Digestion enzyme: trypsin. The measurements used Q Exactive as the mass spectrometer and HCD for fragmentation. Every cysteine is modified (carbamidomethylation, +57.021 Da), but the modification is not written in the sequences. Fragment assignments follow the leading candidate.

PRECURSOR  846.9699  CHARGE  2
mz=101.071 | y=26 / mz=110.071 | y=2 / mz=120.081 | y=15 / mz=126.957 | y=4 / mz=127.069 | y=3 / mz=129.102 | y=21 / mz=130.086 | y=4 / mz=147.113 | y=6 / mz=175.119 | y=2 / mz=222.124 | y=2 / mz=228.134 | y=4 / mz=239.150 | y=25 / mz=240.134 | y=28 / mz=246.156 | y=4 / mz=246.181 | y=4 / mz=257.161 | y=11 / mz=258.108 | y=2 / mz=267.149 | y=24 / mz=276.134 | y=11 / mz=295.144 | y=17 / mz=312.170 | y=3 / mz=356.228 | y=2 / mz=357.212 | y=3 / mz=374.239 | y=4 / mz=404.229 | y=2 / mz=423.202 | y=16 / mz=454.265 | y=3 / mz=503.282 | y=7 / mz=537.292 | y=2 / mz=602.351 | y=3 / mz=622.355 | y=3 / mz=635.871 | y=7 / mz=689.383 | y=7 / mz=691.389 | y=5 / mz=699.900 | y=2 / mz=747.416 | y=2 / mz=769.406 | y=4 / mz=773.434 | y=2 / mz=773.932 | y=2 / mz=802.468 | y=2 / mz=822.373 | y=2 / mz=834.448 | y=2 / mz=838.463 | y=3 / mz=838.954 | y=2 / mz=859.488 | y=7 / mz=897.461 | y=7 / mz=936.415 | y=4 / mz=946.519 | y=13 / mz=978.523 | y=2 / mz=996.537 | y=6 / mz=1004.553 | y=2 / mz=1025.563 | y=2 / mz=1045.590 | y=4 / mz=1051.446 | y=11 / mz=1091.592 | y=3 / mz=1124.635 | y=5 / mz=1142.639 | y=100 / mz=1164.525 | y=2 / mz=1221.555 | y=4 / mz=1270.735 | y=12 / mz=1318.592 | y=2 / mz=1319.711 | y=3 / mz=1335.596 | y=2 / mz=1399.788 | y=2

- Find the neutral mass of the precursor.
  The m/z less the proton mass (1.00728), all multiplied by 2, is 1691.925 Da.

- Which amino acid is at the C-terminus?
  Lysine, written K.

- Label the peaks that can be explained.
  147.113 -> y1 +K, 246.181 -> y2 +V, 374.239 -> y3 +Q, 503.282 -> y4 +E, 602.351 -> y5 +V, 689.383 -> y6 +S, 802.468 -> y7 +L, 859.488 -> y8 +G, 946.519 -> y9 +S, 1045.590 -> y10 +V, 1142.639 -> y11 +P, 1270.735 -> y12 +K, 635.871 -> y12^2, 699.900 -> y13^2 +Q, 773.434 -> y14^2 +F, 295.144 -> b2 +FF, 423.202 -> b3 +Q, 747.416 -> b6 +KPV, 834.448 -> b7 +S, 1004.553 -> b9 +GL, 1091.592 -> b10 +S, 129.102 -> y1-18, 130.086 -> y1-17, 356.228 -> y3-18, 357.212 -> y3-17, 1124.635 -> y11-18, 691.389 -> y13-17^2, 537.292 -> b10-18^2, 267.149 -> a2, 838.463 -> prec-17^2, 228.134 -> internal-QV, 257.161 -> internal-QK, 258.108 -> internal-EQ, 276.134 -> internal-FQ, 404.229 -> internal-FQK, 454.265 -> internal-PVSGL, 101.071 -> Imm-Q, 120.081 -> Imm-F, 773.932 -> y14^2+i

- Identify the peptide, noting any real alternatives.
  * FFQKPVSGLSVEQVK, near certain, 99%

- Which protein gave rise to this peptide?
  Cardiomyopathy-associated protein 5 (CMYA5, Q8N3K9), residues 2047 to 2061.

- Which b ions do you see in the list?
  b2, b3, b6, b7, b9 and b10.

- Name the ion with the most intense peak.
  m/z 1142.639 = y11; the last 11 residues (PVSGLSVEQVK), charge 1+.

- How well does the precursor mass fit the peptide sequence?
  m/z (calc) = 846.9696; error = +0.3 ppm.